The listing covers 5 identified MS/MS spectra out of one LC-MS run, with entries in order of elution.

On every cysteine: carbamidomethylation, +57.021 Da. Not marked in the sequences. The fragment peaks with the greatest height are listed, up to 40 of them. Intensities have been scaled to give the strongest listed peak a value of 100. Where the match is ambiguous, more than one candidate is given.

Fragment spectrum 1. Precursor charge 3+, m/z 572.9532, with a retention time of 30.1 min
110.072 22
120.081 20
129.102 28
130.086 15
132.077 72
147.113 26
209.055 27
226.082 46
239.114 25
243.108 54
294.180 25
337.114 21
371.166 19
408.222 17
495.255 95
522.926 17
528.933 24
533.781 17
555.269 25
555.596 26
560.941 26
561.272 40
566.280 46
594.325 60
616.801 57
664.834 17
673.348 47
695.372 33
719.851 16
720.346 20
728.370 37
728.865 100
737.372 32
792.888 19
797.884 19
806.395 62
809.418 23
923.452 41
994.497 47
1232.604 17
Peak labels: y1 +K (147.11), y2 +F (294.18), y3 +N (408.22), y4 +S (495.26), y5 +V (594.33), y6 +T (695.37), y7 +N (809.42), y8 +N (923.45), y9 +A (994.50), y10++ +H (566.28), y11 +T (1232.60), y11++ (616.80), y12++ +I (673.35), y13++ +Q (737.37), b2 +NQ (243.11), b3 +Q (371.17), y1-H2O (129.10), y1-NH3 (130.09), y12-NH3++ (664.83), y13-H2O++ (728.37), y13-NH3++ (728.87), y14-NH3++ (792.89), b2-NH3 (226.08), internal TH (239.11), imm. H (110.07), imm. F (120.08)
Sequence: NQQITHANNTVSNFK picked at isotope +1
ID confidence: high
Modified residues: none; Neutral mass: 1715.838 Da (M+1 peak)

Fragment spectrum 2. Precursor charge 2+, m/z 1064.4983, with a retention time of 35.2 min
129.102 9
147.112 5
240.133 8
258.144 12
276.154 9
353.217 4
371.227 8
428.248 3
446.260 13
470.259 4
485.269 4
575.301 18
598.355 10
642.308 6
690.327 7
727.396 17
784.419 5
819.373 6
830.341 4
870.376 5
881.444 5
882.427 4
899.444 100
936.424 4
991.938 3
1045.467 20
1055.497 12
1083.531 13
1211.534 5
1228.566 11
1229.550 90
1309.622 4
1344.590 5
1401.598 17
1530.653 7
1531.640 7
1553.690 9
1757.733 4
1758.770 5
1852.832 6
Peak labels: y1 +K (147.11), y2 +Q(+0.98) (276.15), y4 +GI (446.26), y5 +E (575.30), y6 +D (690.33), y7 +E (819.37), y9 +PE (1045.47), y11 +PS (1229.55), y12 +D (1344.59), y13 +G (1401.60), y14 +E (1530.65), b2 +KE (258.14), b3 +L (371.23), b4 +G (428.25), b5 +G (485.27), b6 +L (598.36), b7 +E (727.40), b8 +G (784.42), b9 +D (899.44), b11 +PS (1083.53), b13 +PE (1309.62), b15 +ED (1553.69), b17++ +EG (870.38), b18 +I (1852.83), y1-H2O (129.10), y11-H2O (1211.53), y19-NH3++ (991.94), b2-H2O (240.13), b3-H2O (353.22), b9-H2O (881.44), b9-NH3 (882.43), prec-H2O++ (1055.50)
Sequence: KELGGLEGDPSPEEDEGIQ(+0.98)K
ID confidence: very high
Modified residues: deamidation on Q19; Neutral mass: 2126.982 Da

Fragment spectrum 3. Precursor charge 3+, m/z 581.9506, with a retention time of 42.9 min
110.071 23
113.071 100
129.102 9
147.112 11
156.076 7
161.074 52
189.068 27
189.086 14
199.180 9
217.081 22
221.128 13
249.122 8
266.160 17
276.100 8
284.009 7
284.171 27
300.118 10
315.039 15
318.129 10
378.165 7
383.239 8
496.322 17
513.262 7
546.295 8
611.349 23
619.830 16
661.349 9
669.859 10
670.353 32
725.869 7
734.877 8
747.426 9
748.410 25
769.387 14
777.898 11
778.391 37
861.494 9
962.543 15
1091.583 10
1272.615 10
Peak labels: y1 +K (147.11), y2 +H (284.17), y3 +V (383.24), y4 +L (496.32), y5 +N(+0.98) (611.35), y6 +H (748.41), y7 +L (861.49), y8 +T (962.54), y9 +E (1091.58), y9++ (546.30), y10++ +F (619.83), y11++ +T (670.35), y12++ +E (734.88), y13++ +S (778.39), b2 +GM (189.07), b3 +S (276.10), y1-H2O (129.10), y2-H2O (266.16), y11-H2O++ (661.35), y12-H2O++ (725.87), y13-H2O++ (769.39), a2 (161.07), internal SE-CO (189.09), internal SE (217.08), internal TF-CO (221.13), internal TF (249.12), internal SET-H2O (300.12), internal SET (318.13), internal ETF (378.17), imm. H (110.07)
Sequence: GMSETFETLHN(+0.98)LVHK
ID confidence: very high
Modified residues: deamidation on N11; Neutral mass: 1742.830 Da

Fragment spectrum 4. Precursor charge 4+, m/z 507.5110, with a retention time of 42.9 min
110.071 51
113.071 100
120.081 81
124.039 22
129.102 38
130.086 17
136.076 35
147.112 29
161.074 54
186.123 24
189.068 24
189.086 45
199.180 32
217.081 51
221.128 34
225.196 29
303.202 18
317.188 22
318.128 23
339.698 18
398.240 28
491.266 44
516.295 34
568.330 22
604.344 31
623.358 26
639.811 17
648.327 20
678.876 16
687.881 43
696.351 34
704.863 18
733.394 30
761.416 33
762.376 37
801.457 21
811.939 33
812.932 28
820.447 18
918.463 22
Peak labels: y1 +K (147.11), y3 +GV (303.20), y13++ (761.42), y14++ +T (811.94), b2 +GM (189.07), y1-H2O (129.10), y1-NH3 (130.09), a2 (161.07), internal SET (318.13), imm. H (110.07), imm. F (120.08)
Sequence: GMSETFETLHNLVHKGVK
ID confidence: high
Modified residues: none; Neutral mass: 2026.015 Da

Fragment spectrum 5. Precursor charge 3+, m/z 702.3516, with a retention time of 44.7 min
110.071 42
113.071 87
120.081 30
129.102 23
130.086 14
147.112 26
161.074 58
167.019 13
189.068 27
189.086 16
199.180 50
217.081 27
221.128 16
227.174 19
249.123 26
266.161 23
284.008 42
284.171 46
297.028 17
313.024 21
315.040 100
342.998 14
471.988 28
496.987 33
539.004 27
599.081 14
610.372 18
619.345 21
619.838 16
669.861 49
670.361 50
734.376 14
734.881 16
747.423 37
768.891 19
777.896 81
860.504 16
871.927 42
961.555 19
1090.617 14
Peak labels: y1 +K (147.11), y2 +H (284.17), y6 (747.42), y7 +L (860.50), y8 +T (961.56), y11++ +TFE (669.86), y12++ +E (734.38), y13++ +S (777.90), y1-H2O (129.10), y1-NH3 (130.09), y2-H2O (266.16), y13-H2O++ (768.89), imm. H (110.07), imm. F (120.08), y11++ M+1 (670.36), y12++ M+1 (734.88)
Sequence: FAKGM(+15.99)SETFETLHNLVHK
ID confidence: very high
Modified residues: oxidation on M5; Neutral mass: 2104.033 Da

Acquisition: The sample comes from Homo sapiens. For digestion, trypsin was used. Fragmentation was done with HCD.